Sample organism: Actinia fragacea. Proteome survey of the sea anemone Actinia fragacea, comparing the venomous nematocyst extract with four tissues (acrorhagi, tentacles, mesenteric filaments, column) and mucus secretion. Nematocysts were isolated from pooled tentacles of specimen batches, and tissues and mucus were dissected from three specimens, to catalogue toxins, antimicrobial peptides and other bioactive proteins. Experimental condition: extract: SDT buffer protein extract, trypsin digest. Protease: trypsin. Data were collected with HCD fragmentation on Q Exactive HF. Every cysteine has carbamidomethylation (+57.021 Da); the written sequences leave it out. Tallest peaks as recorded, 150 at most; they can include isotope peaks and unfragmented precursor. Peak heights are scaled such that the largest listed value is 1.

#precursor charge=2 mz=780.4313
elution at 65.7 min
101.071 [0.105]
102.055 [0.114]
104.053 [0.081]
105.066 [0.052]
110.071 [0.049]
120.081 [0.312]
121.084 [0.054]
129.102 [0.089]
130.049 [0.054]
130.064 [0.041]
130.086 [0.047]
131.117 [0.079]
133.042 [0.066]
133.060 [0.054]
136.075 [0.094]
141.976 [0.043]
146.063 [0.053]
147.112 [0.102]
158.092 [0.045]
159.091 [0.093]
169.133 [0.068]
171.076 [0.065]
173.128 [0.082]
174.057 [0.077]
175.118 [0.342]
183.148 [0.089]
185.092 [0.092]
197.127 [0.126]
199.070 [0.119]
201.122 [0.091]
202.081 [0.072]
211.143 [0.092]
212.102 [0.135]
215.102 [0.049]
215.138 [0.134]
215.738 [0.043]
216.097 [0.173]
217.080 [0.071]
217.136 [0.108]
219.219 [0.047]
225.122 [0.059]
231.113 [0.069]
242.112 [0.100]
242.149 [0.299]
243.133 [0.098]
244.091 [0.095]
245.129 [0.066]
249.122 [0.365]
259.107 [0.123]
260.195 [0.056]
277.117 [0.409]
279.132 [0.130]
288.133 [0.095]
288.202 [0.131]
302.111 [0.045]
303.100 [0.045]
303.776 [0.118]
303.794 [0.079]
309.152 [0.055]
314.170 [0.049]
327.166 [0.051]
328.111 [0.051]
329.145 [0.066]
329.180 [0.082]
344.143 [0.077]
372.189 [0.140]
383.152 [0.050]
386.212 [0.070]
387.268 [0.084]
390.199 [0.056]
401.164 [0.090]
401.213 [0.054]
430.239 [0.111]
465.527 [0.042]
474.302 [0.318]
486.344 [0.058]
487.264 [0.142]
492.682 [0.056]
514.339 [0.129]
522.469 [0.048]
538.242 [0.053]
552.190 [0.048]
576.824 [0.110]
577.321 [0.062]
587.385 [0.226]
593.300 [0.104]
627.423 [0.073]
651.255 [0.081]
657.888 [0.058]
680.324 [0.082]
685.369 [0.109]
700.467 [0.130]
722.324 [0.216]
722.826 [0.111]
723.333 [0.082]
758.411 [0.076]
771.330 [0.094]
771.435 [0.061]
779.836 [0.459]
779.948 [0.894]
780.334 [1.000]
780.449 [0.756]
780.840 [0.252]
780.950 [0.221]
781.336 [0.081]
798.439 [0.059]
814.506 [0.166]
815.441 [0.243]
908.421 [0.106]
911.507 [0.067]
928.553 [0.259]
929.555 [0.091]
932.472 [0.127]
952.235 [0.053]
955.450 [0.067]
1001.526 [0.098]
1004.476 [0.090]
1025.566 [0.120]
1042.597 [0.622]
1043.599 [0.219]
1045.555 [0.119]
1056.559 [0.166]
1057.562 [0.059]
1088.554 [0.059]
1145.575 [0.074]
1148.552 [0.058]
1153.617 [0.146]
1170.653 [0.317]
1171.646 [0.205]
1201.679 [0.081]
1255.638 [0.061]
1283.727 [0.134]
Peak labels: y1 +R = 175.12 | y2 +I = 288.20 | y3 +V = 387.27 | y4 +S = 474.30 | y5 +L = 587.39 | y6 +L = 700.47 | y7 +N = 814.51 | y8 +N = 928.55 | y9 +N = 1042.60 | y10 +Q = 1170.65 | y11 +L = 1283.73 | b2 +EF = 277.12 | b3 +L = 390.20 | y1-NH3 = 158.09 | y9-NH3 = 1025.57 | y10-NH3 = 1153.62 | y10-H2O++ = 576.82 | b2-H2O = 259.11 | b3-H2O = 372.19 | b8-H2O = 955.45 | a1 = 102.06 | a2 = 249.12 | LS-CO internal = 173.13 | LS internal = 201.12 | LQ internal = 242.15 | Imm-Q = 101.07 | Imm-F = 120.08 | Imm-F isotope = 121.08 | y10-H2O++ isotope = 577.32 | y8 isotope = 929.56 | y9 isotope = 1043.60
Rank 1: EFLQNNNLLSVIR - almost certain, 99%
Formula: C69H114N20O21
Theoretical neutral mass: 1558.8467 Da
Precursor error: +0.8 ppm
Backbone bonds with an ion: 11 of 12
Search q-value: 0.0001
Residues whose order the peaks leave open: E1-F2